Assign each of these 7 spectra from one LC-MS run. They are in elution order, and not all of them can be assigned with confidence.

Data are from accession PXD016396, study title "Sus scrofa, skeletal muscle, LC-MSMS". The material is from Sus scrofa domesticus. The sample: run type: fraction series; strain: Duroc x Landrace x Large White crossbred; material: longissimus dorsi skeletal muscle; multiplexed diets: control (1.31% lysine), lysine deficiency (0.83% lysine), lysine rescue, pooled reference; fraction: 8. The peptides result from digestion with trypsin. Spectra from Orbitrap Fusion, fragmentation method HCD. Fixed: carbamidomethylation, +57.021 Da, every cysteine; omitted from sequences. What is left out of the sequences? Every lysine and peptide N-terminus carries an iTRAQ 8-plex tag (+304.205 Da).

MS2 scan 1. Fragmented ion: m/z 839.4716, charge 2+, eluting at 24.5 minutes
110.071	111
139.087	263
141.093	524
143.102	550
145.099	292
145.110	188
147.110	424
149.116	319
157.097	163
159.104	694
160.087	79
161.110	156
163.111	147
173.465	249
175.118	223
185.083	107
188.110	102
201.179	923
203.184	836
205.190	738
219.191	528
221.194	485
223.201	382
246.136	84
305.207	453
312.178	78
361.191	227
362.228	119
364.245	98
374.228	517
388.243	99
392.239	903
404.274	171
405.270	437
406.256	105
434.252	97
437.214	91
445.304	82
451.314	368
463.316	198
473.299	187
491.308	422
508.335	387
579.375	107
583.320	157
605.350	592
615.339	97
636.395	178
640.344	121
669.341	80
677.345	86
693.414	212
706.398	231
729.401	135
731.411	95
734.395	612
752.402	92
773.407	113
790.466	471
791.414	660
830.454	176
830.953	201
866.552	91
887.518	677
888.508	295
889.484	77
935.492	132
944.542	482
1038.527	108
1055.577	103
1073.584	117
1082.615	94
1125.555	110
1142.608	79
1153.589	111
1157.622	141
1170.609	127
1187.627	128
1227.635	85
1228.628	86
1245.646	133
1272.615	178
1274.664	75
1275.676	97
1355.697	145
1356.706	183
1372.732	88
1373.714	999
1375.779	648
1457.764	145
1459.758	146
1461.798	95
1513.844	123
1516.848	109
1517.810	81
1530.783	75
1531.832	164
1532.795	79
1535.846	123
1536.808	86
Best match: SVNEGPPGGAGK
Assignment confidence: 99%
PTMs: only the fixed ones | Molecular formula: C58[13C]14H120N20[15N]2O23 | Intensity explained: 33% | Measured neutral mass: 1676.929 Da
Ions assigned:
ion	m/z
y(1)	451.314
y(2)	508.335
y(3)	579.375
y(4)	636.395
y(5)	693.414
y(6)	790.466
y(7)	887.518
y(8)	944.542
y(9)	1073.584
y(10)	1187.627
b(1)	392.239
b(2)	491.308
b(3)	605.350
b(4)	734.395
b(5)	791.414
b(10)	1170.609
b(11)	1227.635
y(9)-H2O	1055.577
b(2)-H2O	473.299
b(5)-H2O	773.407
b(10)-NH3	1153.589
a(1)	364.245
a(2)	463.316
a(4)	706.398
a(10)	1142.608
parent-H2O++	830.454
parent-NH3++	830.953
int PPGGAG	437.214
b(11) isotope	1228.628

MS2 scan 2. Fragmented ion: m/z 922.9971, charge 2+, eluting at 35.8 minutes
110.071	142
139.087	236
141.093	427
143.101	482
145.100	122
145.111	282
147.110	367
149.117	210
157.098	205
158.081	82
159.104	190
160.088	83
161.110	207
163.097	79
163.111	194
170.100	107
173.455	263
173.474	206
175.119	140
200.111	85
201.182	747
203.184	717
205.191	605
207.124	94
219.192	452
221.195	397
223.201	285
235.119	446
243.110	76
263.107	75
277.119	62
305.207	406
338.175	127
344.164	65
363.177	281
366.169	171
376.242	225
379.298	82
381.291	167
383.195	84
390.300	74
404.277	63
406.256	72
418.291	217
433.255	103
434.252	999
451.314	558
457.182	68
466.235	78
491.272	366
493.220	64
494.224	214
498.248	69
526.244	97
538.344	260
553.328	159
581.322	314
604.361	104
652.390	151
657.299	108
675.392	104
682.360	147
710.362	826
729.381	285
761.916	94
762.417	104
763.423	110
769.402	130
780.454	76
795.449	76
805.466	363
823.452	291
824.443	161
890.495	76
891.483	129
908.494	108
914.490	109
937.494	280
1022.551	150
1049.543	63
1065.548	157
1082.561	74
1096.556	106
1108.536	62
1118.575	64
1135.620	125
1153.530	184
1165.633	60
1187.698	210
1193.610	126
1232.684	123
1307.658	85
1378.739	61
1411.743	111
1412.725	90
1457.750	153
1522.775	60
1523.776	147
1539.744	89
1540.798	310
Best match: EFEINQQNSK
Assignment confidence: 99%
PTMs: only the fixed ones | Molecular formula: C66[13C]14H129N21[15N]2O26 | Intensity explained: 28% | Measured neutral mass: 1843.980 Da
Ions assigned:
ion	m/z
y(1)	451.314
y(2)	538.344
y(3)	652.390
y(4)	780.454
y(5)	908.494
y(6)	1022.551
y(7)	1135.620
y(9)	1411.743
b(1)	434.252
b(2)	581.322
b(3)	710.362
b(4)	823.452
b(5)	937.494
b(6)	1065.548
b(7)	1193.610
b(8)	1307.658
y(4)-NH3	763.423
y(5)-H2O	890.495
y(5)-NH3	891.483
a(1)	406.256
a(2)	553.328
a(3)	682.360
a(4)	795.449
parent-NH3++	914.490

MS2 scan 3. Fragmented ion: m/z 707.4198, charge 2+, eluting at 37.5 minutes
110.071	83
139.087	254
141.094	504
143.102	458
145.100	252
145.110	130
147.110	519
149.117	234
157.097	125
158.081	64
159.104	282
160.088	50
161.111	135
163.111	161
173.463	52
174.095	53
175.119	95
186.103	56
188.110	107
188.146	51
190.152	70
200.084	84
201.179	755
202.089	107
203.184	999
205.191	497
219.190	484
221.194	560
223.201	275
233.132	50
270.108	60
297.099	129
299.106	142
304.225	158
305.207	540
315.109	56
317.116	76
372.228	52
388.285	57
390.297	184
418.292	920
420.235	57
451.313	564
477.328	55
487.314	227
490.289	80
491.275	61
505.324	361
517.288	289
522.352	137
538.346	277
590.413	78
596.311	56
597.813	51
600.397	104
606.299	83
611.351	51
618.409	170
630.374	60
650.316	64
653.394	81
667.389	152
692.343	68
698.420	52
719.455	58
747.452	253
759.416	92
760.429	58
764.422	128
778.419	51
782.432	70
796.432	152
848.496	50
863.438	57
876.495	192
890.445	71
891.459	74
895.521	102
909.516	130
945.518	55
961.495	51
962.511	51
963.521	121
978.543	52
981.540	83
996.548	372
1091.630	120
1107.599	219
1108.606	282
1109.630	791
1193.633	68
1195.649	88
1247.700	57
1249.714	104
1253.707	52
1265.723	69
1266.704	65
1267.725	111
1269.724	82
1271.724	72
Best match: LSLEESK
Assignment confidence: 80%
Also possible: LSIEESK (confidence 15%)
The sequence fits with Ile and with Leu.
Measured neutral mass: 1412.825 Da
Ions assigned under the best match:
ion	m/z
y(1)	451.313
y(2)	538.346
y(3)	667.389
y(4)	796.432
y(5)	909.516
y(6)	996.548
b(1)	418.292
b(2)	505.324
b(3)	618.409
b(4)	747.452
b(5)	876.495
b(6)	963.521
y(4)-H2O	778.419
y(6)-H2O	978.543
b(2)-H2O	487.314
b(3)-H2O	600.397
b(6)-H2O	945.518
a(1)	390.297
a(2)	477.328
a(3)	590.413
a(4)	719.455
a(5)	848.496
parent-H2O++	698.420

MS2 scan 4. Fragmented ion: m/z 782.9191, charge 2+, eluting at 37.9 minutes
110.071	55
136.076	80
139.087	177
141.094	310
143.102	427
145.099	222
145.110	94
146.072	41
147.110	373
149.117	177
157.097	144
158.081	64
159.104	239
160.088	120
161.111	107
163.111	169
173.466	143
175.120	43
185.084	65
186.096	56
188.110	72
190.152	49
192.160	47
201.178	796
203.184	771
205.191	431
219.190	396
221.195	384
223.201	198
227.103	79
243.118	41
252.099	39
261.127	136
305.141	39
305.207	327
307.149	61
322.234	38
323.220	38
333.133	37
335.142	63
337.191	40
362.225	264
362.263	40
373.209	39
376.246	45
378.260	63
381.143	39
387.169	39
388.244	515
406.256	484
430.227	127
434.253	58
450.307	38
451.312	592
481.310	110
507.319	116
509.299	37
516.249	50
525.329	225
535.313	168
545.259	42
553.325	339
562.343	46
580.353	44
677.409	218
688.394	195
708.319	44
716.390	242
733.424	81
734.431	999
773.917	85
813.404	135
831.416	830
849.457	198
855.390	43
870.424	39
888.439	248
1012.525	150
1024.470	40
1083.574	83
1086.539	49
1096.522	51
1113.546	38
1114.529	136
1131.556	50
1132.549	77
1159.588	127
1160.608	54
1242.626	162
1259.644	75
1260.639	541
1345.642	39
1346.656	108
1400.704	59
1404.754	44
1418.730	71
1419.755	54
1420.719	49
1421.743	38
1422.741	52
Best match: TFYDGPEK
Assignment confidence: 99%
PTMs: only the fixed ones | Molecular formula: C58[13C]14H109N15[15N]2O21 | Intensity explained: 35% | Measured neutral mass: 1563.824 Da
Ions assigned:
ion	m/z
y(1)	451.312
y(2)	580.353
y(3)	677.409
y(4)	734.431
y(5)	849.457
y(6)	1012.525
y(7)	1159.588
b(1)	406.256
b(2)	553.325
b(3)	716.390
b(4)	831.416
b(5)	888.439
b(7)	1114.529
y(2)-H2O	562.343
b(2)-H2O	535.313
b(4)-H2O	813.404
b(5)-H2O	870.424
b(7)-H2O	1096.522
a(1)	378.260
a(2)	525.329
a(3)	688.394
a(7)	1086.539
parent-H2O++	773.917
Imm-Y	136.076

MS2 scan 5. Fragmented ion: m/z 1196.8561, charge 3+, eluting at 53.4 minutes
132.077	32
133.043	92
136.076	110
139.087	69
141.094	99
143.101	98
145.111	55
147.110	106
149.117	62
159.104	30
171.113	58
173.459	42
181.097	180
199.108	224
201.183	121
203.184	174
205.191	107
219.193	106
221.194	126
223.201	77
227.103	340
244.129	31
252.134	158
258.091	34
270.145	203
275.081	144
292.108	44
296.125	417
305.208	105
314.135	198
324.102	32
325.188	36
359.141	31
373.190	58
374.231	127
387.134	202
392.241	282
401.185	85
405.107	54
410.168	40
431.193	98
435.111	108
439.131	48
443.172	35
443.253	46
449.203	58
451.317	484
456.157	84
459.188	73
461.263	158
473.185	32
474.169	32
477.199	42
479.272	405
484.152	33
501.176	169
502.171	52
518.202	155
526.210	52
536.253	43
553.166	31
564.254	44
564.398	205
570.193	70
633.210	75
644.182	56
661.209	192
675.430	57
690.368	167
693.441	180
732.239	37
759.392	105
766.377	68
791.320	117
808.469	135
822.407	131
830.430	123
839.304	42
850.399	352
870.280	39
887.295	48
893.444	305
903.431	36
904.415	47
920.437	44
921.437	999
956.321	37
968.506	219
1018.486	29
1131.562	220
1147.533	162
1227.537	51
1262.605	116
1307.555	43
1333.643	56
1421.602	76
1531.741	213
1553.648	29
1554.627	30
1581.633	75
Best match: SSPNCAPECNCPESYPTAMYCDELK
Assignment confidence: 99%
PTMs: only the fixed ones | Molecular formula: C135[13C]14H230N38[15N]2O52S5 | Intensity explained: 71% | Measured neutral mass: 3587.546 Da
Ions assigned:
ion	m/z
y(1)	451.317
y(2)	564.398
y(3)	693.441
y(4)	808.469
y(5)	968.506
y(6)	1131.562
y(7)	1262.605
y(8)	1333.643
y(10)	1531.741
y(10)++	766.377
b(1)	392.241
b(2)	479.272
b(4)	690.368
b(5)	850.399
b(6)	921.437
b(7)	1018.486
b(8)	1147.533
b(9)	1307.555
b(10)	1421.602
b(11)	1581.633
y(3)-H2O	675.430
b(2)-H2O	461.263
b(6)-H2O	903.431
b(6)-NH3	904.415
a(5)	822.407
a(6)	893.444
a(11)	1553.648
int PT-CO	171.113
int PT-H2O	181.097
int PT	199.108
int PE	227.103
int PTA-H2O	252.134
int CP	258.091
int PTA	270.145
int NC	275.081
int PES-H2O	296.125
int PES	314.135
int YC	324.102
int PEC	387.134
int PTAM	401.185
int CDE	405.107
int CNC	435.111
int PNCA	443.172
int SYPT	449.203
int PESY	477.199
int PECN	501.176
int PECNC	661.209
Imm-C(cam)	133.043
Imm-Y	136.076

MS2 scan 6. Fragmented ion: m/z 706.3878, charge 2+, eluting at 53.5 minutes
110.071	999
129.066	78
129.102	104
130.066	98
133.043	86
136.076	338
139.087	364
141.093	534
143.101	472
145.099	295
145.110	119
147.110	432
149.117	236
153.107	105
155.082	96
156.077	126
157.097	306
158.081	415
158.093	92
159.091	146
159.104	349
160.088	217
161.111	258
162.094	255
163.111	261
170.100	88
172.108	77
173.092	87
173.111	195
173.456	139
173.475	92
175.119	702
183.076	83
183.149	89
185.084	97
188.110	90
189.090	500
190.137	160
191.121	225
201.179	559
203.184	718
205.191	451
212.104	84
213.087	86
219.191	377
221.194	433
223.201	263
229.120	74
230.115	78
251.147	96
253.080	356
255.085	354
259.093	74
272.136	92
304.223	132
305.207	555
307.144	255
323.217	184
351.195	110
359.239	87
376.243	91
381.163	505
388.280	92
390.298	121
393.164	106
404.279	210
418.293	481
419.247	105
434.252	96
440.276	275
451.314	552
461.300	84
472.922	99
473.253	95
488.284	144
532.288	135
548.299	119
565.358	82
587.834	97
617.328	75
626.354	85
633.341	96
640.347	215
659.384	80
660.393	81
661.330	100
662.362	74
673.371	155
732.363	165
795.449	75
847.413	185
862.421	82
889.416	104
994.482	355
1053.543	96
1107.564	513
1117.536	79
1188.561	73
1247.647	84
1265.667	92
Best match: LFTEEELAR
Assignment confidence: 90%
PTMs: only the fixed ones | Molecular formula: C56[13C]7H102N15[15N]O20 | Intensity explained: 12% | Measured neutral mass: 1410.761 Da
Ions assigned:
ion	m/z
y(1)	175.119
y(3)	359.239
y(4)	488.284
y(5)	617.328
y(7)	847.413
y(8)	994.482
b(1)	418.293
b(2)	565.358
b(4)	795.449
b(6)	1053.543
y(1)-NH3	158.093
a(1)	390.298

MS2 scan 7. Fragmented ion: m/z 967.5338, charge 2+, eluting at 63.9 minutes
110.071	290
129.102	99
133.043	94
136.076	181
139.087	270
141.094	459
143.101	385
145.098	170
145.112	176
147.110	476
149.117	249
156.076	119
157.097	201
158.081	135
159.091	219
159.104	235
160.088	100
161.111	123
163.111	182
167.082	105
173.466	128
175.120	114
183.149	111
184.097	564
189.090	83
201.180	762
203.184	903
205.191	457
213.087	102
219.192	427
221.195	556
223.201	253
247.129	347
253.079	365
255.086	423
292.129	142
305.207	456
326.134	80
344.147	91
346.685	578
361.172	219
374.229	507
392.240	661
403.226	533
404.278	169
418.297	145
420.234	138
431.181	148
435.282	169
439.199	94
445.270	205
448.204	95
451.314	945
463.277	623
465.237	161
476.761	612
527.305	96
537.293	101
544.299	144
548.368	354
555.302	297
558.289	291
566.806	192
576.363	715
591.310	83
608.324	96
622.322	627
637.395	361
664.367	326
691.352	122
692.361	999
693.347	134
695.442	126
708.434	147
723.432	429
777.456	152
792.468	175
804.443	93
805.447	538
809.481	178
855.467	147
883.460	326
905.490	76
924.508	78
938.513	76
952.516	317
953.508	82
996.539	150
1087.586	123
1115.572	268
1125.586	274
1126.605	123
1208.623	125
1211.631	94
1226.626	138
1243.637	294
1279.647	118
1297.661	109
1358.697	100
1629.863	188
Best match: SALFCLETAWK
Assignment confidence: 99%
PTMs: only the fixed ones | Molecular formula: C75[13C]14H140N20[15N]2O23S | Intensity explained: 25% | Measured neutral mass: 1933.053 Da
Ions assigned:
ion	m/z
y(1)	451.314
y(2)	637.395
y(3)	708.434
y(4)	809.481
y(5)	938.513
y(7)	1211.631
y(8)	1358.697
b(1)	392.240
b(2)	463.277
b(3)	576.363
b(4)	723.432
b(5)	883.460
b(6)	996.539
b(7)	1125.586
b(8)	1226.626
b(9)	1297.661
b(2)-H2O	445.270
b(8)-H2O	1208.623
b(9)-H2O	1279.647
a(2)	435.282
a(3)	548.368
a(5)	855.467
Imm-C(cam)	133.043
Imm-W	159.091